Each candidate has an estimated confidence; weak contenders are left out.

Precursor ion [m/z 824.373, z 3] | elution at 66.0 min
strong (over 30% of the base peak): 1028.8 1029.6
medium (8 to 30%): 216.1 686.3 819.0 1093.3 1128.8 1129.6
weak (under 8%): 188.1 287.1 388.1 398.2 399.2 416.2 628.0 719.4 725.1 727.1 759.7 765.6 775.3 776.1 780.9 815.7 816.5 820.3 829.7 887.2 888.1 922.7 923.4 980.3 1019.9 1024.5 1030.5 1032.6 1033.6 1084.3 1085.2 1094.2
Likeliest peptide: NTAEPDADEEETHPVDLSSLSSK
Confidence in the match: 90%
Competing matches: -
Molecular formula: C101H159N27O45
Matched intensity: 56%
Backbone bonds with an ion: 8 of 22
Source protein: Bromodomain-containing protein 9 (BRD9, Q9H8M2)
Specificity: one end was not made by the enzyme
What each peak is:
* 1028.8 = y19^2+
* 1128.8 = y21^2+
* 686.3 = y19^3+
* 1093.3 = y20^2+
* 216.1 = b2
* 1032.6 = y10
* 887.2 = y16^2+
* 1033.6 = y10 M+1
* 922.7 = y17^2+
* 980.3 = y18^2+
* 398.2 = b4-H2O
* 829.7 = y15^2+
* 287.1 = b3
* 188.1 = a2

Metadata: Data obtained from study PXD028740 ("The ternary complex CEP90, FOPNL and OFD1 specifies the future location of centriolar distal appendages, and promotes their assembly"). Biological source: Homo sapiens. Conditions of this sample: strain: HEK293 Flp-In T-REx; material: centrosome-nucleus complexes; extract: streptavidin pull-down (BioID). The proteins underwent trypsin digestion. Instrument: Orbitrap Fusion, CID. Fragment m/z values are accurate only to about 0.5.